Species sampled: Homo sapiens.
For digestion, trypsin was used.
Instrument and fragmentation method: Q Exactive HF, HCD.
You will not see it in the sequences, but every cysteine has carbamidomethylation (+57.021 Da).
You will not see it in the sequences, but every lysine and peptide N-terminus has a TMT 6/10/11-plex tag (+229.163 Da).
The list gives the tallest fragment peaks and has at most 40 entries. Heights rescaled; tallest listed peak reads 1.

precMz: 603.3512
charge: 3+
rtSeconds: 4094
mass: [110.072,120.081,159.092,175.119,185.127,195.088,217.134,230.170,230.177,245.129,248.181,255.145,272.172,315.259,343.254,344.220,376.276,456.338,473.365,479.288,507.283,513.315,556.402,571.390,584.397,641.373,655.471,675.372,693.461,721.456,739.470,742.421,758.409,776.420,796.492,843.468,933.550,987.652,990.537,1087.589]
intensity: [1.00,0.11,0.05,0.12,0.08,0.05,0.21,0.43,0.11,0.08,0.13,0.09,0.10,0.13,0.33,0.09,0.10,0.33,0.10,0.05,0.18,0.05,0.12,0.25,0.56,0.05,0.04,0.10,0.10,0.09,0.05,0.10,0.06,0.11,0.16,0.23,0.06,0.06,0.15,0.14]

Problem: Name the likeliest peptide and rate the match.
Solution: LLQHPFTTQQLPR
Posterior probability: 99%

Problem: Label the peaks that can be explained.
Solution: imm. H = 110.072; imm. F = 120.081; y1 = 175.119; int. PF-28 = 217.134; intact tag = 230.170; int. PF = 245.129; y2-17 = 255.145; y2 = 272.172; a1 = 315.259; b1 = 343.254; b2 = 456.338; y4 = 513.315; a3 = 556.402; b3 = 584.397; y5 = 641.373; a4 = 693.461; b4 = 721.456; y6 = 742.421; y7 = 843.468; y8 = 990.537; y9 = 1087.589